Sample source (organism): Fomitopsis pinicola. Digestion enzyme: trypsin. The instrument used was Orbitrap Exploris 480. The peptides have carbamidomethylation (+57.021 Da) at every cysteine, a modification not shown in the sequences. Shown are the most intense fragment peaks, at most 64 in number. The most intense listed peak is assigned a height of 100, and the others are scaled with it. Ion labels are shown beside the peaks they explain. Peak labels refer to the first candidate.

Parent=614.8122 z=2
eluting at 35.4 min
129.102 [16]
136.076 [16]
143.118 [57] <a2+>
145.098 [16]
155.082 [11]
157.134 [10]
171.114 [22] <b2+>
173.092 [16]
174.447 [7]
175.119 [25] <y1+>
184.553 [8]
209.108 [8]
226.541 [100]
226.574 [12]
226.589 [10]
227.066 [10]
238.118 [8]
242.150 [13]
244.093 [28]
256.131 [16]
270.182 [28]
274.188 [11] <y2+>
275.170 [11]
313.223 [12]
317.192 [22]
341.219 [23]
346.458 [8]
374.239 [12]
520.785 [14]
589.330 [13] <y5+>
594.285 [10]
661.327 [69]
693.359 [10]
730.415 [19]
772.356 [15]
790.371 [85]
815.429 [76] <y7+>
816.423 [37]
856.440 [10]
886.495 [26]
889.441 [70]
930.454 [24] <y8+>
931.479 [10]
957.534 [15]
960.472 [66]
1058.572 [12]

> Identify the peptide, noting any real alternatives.
1) GLQDPESVEVR - high

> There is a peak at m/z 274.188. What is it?
m/z 274.188 represents y2+, namely the last 2 residues (VR), charge 1+.

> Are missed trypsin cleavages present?
None present.